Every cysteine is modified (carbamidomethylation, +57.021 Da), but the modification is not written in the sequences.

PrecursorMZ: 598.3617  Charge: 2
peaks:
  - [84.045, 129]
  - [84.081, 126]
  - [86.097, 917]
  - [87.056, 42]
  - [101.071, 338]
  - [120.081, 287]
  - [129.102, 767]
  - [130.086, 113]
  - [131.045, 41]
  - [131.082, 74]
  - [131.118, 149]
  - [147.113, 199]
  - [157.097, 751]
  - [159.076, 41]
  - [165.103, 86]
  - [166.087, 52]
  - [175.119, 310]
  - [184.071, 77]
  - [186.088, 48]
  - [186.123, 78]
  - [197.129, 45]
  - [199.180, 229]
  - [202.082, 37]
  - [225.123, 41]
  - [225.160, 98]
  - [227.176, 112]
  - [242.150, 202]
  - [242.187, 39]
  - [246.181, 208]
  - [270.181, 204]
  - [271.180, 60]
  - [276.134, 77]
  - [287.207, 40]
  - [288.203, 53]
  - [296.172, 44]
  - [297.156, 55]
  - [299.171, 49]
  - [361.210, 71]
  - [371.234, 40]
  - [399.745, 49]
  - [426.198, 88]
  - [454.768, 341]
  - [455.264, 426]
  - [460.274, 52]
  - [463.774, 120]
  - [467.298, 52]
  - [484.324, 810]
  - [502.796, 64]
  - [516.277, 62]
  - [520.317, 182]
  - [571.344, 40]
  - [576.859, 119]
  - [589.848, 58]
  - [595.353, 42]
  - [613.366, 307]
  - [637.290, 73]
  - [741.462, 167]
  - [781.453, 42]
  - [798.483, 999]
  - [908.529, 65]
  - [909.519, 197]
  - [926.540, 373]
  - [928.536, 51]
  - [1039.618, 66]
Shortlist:
* (carb)-LLQGKEPVIR - 0.99
Mods: carbamylation on the N-terminus; Molecular formula: C53H94N16O15; Theoretical neutral mass: 1194.7085 Da; Mass error: +0.3 ppm; Matched intensity: 76%; Cleavages seen: 8 of 9; Protein match: Lipase maturation factor 2 (LMF2, Q9BU23); Precursor neutral mass: 1194.709 Da
Peak assignments: imm E-H2O 84.045, imm K-NH3 84.081, imm L/I 86.097, imm Q 101.071, a1 129.102, b1 157.097, y1 175.119, internal-QG 186.088, internal-GK 186.123, internal-PV 197.129, internal-LQ 242.150, a2 242.187, b2 270.181, y2-NH3 271.180, y2 288.203, internal-LQG 299.171, y6 2+ 371.234, y7 2+ 399.745, b8 2+ 454.768, b4 455.264, y8 2+ 463.774, y4-NH3 467.298, y4 484.324, b9-NH3 2+ 502.796, y9 2+ 520.317, prec-NH3 2+ 589.848, y5-H2O 595.353, y5 613.366, y6 741.462, y7-NH3 781.453, y7 798.483, b8 908.529, y8-NH3 909.519, y8 926.540, y9 1039.618

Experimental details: The sample derives from Homo sapiens. The sample: material: lung tissue; clinical group: lung squamous cell carcinoma tumor; method: label-free LC-MS/MS, Q Exactive, basic reversed-phase fractionation; fraction: bRPLC fraction 07. The proteins had been digested by trypsin. Fragmentation was carried out by HCD.